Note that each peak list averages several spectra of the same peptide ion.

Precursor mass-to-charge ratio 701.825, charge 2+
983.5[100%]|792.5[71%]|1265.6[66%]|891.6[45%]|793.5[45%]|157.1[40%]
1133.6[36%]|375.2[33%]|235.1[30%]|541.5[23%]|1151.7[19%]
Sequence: HDQMVSGIDWSK, 90%
PTMs: none | Share of listed intensity explained: 81% | Cleavages seen: 4 of 11
Explained peaks:
mz,ion
235.1,b2-H2O
792.5,y7
793.5,y7 isotope
891.6,y8
983.5,b9
1133.6,y10-NH3
1151.7,b10-H2O
1265.6,y11

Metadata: Sample from Zea mays. Fragmentation method: HCD. MS2 resolution: low (0.5 m/z tolerance).